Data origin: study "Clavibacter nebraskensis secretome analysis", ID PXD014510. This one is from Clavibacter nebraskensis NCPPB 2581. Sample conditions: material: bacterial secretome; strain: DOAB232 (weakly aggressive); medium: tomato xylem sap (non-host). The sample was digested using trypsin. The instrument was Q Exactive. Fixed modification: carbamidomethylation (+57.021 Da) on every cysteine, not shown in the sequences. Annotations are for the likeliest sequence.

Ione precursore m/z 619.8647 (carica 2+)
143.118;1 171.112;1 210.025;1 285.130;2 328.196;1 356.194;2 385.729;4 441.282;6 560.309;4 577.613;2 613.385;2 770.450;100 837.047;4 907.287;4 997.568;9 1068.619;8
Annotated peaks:
560.309 y(6)
770.450 y(8) +PL
385.729 y(8)^2
997.568 y(11) +GGL
1068.619 y(12) +A
171.112 b(2) +GI
356.194 b(5) +AGG
328.196 y(7)-18^2
143.118 a(2)
Peptide: GIAGGLPLAGVTGR (very likely, 90%)
Mods: none
Chemical formula: C54H95N17O16
Explained intensity: 86%
Protein's organism: Clavibacter nebraskensis
Measured neutral mass: 1237.715 Da